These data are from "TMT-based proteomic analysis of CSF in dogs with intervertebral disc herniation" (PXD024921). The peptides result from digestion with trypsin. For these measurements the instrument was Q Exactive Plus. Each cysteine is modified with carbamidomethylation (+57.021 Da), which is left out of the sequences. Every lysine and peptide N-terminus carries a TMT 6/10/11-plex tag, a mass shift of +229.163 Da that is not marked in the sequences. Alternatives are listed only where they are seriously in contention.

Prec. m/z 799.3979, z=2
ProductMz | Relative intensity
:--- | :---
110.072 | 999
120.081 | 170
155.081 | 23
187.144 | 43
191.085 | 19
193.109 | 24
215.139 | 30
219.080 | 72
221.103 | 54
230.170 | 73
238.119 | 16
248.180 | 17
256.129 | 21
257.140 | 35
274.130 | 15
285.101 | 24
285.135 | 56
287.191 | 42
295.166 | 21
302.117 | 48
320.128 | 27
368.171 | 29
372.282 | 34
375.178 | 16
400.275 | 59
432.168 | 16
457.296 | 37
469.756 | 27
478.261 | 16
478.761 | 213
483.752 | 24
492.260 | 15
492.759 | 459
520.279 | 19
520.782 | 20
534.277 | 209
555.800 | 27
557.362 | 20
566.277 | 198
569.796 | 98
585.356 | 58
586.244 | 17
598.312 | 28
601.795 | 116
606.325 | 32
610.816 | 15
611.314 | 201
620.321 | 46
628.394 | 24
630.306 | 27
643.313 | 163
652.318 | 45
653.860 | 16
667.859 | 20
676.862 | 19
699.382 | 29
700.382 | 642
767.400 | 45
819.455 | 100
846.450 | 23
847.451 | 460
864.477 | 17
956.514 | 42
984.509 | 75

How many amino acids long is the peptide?
Residue count: 12.

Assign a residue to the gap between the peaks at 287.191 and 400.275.
Gap 113.084: leucine or isoleucine (L/I), residue mass 113.084.

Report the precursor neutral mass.
(m/z − 1.00728) × 2 = 1596.781 Da.

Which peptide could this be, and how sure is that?
GLGQDFHM[Oxidation]ATLY, probability 0.99

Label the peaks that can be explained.
110.07 immonium H, 120.08 immonium F, 187.14 int. TL-CO, 191.09 int. M[Oxidation]A-CO, 215.14 int. TL, 219.08 int. M[Oxidation]A, 230.17 tag ion, 257.14 int. FH-CO, 285.10 int. HM[Oxidation], 285.14 int. FH, 287.19 b1, 295.17 y2, 302.12 int. M[Oxidation]AT-H2O, 320.13 int. M[Oxidation]AT, 372.28 a2, 400.28 b2, 432.17 int. FHM[Oxidation], 457.30 b3, 483.75 b7-H2O^2, 492.76 b7^2, 557.36 a4, 566.28 b8^2, 585.36 b4, 601.80 b9^2, 643.31 b10-H2O^2, 652.32 b10^2, 700.38 b5, 767.40 precursor-CH4SO^2, 819.46 a6, 847.45 b6, 956.51 a7, 984.51 b7

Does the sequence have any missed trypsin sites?
Count: 0.

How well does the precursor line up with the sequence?
A theoretical m/z of 799.3977 puts the error at +0.2 ppm.

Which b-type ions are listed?
b1, b2, b3, b4, b5, b6, b7, b8, b9 and b10.